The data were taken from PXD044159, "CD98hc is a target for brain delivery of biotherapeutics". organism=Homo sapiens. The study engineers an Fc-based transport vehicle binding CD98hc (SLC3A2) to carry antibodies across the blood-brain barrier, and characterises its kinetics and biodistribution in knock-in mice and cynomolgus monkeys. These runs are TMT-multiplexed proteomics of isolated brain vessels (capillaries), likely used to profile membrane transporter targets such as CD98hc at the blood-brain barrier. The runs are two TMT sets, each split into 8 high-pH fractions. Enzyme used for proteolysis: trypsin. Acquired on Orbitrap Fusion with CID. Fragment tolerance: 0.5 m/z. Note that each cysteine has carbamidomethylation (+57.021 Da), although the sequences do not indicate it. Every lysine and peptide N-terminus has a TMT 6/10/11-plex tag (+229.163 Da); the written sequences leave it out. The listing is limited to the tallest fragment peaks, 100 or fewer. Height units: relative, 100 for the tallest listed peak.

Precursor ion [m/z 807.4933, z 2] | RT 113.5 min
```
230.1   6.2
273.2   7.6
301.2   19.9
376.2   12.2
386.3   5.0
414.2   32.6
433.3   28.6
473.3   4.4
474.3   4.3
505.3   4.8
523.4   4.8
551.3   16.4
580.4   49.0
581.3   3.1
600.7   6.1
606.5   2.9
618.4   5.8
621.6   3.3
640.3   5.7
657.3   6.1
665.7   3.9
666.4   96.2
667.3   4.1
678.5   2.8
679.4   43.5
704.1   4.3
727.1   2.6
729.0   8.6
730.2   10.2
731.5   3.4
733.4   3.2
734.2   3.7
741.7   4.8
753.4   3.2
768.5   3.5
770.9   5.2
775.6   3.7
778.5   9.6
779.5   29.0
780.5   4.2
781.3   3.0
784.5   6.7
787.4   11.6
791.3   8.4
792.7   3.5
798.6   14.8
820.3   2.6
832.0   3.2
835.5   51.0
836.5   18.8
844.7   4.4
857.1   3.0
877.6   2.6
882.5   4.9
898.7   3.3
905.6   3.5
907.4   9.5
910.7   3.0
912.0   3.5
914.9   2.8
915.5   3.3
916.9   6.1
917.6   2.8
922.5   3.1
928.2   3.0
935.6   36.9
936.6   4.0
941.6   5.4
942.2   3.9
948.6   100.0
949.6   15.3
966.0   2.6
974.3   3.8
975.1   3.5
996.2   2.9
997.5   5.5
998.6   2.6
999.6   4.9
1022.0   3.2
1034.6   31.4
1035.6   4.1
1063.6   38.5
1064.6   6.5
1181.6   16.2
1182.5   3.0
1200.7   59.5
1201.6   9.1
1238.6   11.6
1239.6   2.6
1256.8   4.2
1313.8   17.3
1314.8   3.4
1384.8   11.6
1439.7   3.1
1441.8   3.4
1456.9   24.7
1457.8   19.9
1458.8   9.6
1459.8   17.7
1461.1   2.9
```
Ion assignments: 376.2 y(1) +K, 433.3 y(2) +G, 580.4 y(3) +F, 679.4 y(4) +V, 778.5 y(5) +V, 835.5 y(6) +G, 948.6 y(7) +L, 1063.6 y(8) +D, 1200.7 y(9) +H, 1313.8 y(10) +I, 301.2 b(1) +A, 414.2 b(2) +I, 551.3 b(3) +H, 666.4 b(4) +D, 779.5 b(5) +L, 935.6 b(7) +GV, 1034.6 b(8) +V, 1181.6 b(9) +F, 1238.6 b(10) +G, 917.6 b(7)-H2O, 273.2 a(1), 386.3 a(2), 523.4 a(3), 798.6 prec-H2O++, 581.3 y(3) M+1, 667.3 b(4) M+1, 780.5 b(5) M+1, 936.6 b(7) M+1, 949.6 y(7) M+1, 1035.6 b(8) M+1, 1064.6 y(8) M+1, 1182.5 b(9) M+1, 1201.6 y(9) M+1, 1239.6 b(10) M+1, 1314.8 y(10) M+1
Ranked matches: {"AIHDLGVVFGK": "99%"}
PTMs: only the fixed ones; Formula: C70[13C]8H126N16[15N]2O18; Monoisotopic mass: 1612.9707 Da; Taxon: Homo sapiens; Residues whose order the peaks leave open: none